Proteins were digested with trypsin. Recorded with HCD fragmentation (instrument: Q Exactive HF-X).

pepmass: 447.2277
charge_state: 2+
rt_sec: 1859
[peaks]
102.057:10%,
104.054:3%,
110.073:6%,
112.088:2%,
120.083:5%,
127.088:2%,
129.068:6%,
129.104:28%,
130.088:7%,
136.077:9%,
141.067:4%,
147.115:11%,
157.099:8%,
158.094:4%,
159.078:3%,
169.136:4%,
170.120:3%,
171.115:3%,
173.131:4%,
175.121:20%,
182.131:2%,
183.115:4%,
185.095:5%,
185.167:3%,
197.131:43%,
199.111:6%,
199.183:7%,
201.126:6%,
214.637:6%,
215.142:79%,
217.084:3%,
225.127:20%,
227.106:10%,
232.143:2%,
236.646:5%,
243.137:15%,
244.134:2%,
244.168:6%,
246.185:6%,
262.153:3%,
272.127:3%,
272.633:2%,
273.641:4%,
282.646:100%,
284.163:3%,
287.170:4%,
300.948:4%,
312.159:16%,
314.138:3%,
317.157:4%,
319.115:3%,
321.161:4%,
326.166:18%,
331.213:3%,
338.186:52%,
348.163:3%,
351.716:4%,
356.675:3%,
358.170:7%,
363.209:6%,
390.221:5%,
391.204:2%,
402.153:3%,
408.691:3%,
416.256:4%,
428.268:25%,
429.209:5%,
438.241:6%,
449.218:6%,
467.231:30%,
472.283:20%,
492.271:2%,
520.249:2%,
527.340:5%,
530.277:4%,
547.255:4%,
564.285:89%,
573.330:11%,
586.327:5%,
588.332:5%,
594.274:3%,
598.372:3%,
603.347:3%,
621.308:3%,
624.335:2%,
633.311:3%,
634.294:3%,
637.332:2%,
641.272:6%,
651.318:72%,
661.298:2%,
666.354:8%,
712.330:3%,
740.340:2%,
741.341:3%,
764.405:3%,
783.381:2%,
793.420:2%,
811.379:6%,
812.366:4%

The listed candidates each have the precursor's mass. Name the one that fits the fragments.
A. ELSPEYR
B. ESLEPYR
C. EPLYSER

Which one? A, ELSPEYR.

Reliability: 99%
Peak annotations: 175.12 (y1), 338.19 (y2), 467.23 (y3), 564.29 (y4), 282.65 (y4++), 651.32 (y5), 326.17 (y5++), 764.41 (y6), 243.14 (b2), 158.09 (y1-NH3), 321.16 (y2-NH3), 449.22 (y3-H2O), 547.26 (y4-NH3), 273.64 (y4-H2O++), 633.31 (y5-H2O), 634.29 (y5-NH3), 317.16 (y5-H2O++), 225.13 (b2-H2O), 312.16 (b3-H2O), 102.06 (a1), 215.14 (a2), 157.10 (SP-CO internal), 173.13 (LS-CO internal), 183.12 (LS-H2O internal), 185.10 (SP internal), 199.11 (PE-CO internal), 201.13 (LS internal), 227.11 (PE internal), 314.14 (SPE internal), 112.09 (Imm-R-NH3), 136.08 (Imm-Y)